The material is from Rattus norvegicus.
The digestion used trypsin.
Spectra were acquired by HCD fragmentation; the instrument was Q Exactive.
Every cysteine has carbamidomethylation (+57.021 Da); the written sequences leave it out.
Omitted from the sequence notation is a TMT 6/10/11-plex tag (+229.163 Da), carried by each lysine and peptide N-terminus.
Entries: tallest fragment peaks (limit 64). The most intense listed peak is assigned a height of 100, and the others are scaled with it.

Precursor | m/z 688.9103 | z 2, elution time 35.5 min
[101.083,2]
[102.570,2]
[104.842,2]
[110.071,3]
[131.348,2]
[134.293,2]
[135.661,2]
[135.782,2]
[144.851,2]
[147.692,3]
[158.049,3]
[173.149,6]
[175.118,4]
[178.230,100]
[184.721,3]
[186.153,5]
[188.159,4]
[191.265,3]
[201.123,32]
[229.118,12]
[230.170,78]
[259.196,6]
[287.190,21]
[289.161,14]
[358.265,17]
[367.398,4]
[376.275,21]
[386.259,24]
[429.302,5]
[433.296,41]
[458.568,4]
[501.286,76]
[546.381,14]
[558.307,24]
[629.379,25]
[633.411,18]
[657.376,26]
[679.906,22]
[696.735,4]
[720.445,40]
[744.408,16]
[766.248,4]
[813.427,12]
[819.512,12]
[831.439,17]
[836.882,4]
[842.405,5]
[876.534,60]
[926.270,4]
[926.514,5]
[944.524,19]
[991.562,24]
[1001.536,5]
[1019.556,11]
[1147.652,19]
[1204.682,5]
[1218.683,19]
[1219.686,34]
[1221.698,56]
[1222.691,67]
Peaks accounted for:
- int. SL, 201.12
- cleaved tag, 230.17
- a(1)+, 259.20
- b(1)+, 287.19
- a(2)+, 358.27
- y(1)+, 376.28
- b(2)+, 386.26
- y(2)+, 433.30
- b(3)+, 501.29
- y(3)+, 546.38
- b(4)+, 558.31
- a(5)+, 629.38
- y(4)+, 633.41
- b(5)+, 657.38
- precursor-H2O++, 679.91
- y(5)+, 720.45
- b(6)+, 744.41
- b(7)-H2O+, 813.43
- y(6)+, 819.51
- b(7)+, 831.44
- y(7)+, 876.53
- b(8)-H2O+, 926.51
- b(8)+, 944.52
- y(8)+, 991.56
- b(9)+, 1001.54
Call: GVDGVSSLGK
Conf.: almost certain, 99%
Intensity explained: 61%
Backbone bonds with an ion: 9 of 9
Observed mass: 1375.806 Da
Residues the ladder does not order: none